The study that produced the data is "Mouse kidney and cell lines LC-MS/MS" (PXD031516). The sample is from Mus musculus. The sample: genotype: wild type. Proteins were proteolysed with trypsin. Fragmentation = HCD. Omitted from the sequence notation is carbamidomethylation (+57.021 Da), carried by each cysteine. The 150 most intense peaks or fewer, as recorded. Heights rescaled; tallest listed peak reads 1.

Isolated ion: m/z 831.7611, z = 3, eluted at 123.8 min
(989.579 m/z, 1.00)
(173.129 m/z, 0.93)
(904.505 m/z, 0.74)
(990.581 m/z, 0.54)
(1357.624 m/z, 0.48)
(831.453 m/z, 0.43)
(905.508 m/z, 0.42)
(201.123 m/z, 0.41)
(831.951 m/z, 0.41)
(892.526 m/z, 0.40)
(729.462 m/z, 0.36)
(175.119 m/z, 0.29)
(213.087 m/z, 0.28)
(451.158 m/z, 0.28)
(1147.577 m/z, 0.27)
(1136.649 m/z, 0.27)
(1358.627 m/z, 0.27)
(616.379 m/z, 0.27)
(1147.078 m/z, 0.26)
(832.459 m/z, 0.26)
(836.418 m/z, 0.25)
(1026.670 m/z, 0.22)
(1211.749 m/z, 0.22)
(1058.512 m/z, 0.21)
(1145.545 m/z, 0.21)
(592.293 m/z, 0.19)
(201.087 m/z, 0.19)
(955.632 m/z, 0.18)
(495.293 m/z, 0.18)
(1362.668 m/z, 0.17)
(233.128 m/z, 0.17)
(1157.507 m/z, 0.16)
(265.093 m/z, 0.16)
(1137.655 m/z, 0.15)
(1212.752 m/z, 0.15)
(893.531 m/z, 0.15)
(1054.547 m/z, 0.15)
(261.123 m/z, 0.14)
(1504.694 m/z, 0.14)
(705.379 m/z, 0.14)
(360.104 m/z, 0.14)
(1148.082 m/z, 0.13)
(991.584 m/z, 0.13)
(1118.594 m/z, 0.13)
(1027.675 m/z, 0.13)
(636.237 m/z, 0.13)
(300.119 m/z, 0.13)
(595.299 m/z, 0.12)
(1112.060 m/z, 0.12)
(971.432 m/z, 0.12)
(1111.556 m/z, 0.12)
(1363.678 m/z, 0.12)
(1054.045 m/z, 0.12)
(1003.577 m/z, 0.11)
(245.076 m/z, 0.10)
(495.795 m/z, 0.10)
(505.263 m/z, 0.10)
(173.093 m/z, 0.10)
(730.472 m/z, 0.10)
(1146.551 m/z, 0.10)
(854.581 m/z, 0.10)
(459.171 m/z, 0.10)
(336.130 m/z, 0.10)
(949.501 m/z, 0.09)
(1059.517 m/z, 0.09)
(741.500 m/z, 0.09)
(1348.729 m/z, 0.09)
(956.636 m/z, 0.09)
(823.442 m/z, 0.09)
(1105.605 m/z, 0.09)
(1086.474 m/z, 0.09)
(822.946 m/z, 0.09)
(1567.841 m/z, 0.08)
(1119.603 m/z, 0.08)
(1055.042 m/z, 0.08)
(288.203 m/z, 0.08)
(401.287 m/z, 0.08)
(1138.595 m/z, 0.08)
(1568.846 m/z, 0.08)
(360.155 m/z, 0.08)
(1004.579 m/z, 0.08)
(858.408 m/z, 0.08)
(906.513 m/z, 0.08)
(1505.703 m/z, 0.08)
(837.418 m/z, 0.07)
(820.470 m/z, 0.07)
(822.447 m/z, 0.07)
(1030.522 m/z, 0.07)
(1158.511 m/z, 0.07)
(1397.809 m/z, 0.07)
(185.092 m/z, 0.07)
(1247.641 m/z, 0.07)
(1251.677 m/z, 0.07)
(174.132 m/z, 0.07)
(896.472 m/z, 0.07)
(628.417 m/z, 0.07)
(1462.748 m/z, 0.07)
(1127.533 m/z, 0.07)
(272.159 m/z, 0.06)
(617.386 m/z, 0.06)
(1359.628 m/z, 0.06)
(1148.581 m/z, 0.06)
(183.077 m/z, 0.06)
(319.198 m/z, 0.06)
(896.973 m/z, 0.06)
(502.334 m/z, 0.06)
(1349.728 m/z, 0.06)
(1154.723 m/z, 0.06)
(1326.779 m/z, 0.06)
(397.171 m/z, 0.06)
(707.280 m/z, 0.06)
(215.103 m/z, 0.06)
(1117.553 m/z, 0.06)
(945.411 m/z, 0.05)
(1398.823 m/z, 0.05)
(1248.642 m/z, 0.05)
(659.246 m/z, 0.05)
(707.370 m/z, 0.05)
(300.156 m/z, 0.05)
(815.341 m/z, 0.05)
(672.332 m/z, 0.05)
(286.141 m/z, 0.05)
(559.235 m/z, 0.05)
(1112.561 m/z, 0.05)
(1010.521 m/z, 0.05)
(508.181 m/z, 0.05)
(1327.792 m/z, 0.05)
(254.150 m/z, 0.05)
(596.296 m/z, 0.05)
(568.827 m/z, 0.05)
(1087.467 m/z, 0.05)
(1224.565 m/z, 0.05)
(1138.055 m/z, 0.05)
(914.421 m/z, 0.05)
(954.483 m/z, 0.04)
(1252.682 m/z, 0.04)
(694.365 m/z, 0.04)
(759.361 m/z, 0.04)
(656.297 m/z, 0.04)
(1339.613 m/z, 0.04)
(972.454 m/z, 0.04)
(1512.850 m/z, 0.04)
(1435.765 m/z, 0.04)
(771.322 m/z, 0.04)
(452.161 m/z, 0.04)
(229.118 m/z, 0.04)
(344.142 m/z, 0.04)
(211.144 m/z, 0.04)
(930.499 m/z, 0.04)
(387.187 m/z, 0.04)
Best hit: SLADSLDRAESPDFPYLNTLLR - 99%
Chemical formula: C110H173N29O37; Calculated monoisotopic mass: 2492.2547 Da; Share of listed intensity explained: 54%; Bonds covered: 17 of 21; Protein match: Exosome complex exonuclease RRP44 (Dis3, Q9CSH3); Location: 720-741; Species: Mus musculus; Order not shown by the fragments: S1-L2, L6-D7, R8-E10
Peaks accounted for:
y(1)	175.119
y(2)	288.203
y(3)	401.287
y(4)	502.334
y(5)	616.379
y(6)	729.462
y(7)	892.526
y(8)	989.579
y(8)++	495.293
y(9)	1136.649
y(9)++	568.827
y(10)	1251.677
y(11)	1348.729
y(12)	1435.765
y(15)++	896.472
y(17)++	1010.521
y(18)++	1054.045
y(19)++	1111.556
y(20)++	1147.078
b(2)	201.123
b(3)	272.159
b(4)	387.187
b(10)	1058.512
b(11)	1145.545
b(13)	1357.624
b(14)	1504.694
b(3)-H2O	254.150
b(11)-H2O	1127.533
b(13)-H2O	1339.613
a(2)	173.129
a(10)	1030.522
a(11)	1117.553
int. AE-CO	173.093
int. AE-H2O	183.077
int. SP	185.092
int. AE	201.087
int. PD	213.087
int. LD	229.118
int. PY-CO	233.128
int. PY	261.123
int. SPD	300.119
int. LAD	300.156
int. PDF	360.155
a(2) isotope	174.132
y(8)++ isotope	495.795
y(5) isotope	617.386
y(6) isotope	730.472
y(7) isotope	893.531
y(15)++ isotope	896.973
y(8) isotope	990.581
y(8) 2nd isotope	991.584
y(18)++ isotope	1054.547
y(18)++ 2nd isotope	1055.042
b(10) isotope	1059.517
y(19)++ isotope	1112.060
y(19)++ 2nd isotope	1112.561
y(9) isotope	1137.655
b(11) isotope	1146.551
y(20)++ isotope	1147.577
y(20)++ 2nd isotope	1148.082
y(20)++ 3rd isotope	1148.581
y(10) isotope	1252.682
y(11) isotope	1349.728
b(13) isotope	1358.627
b(13) 2nd isotope	1359.628
b(14) isotope	1505.703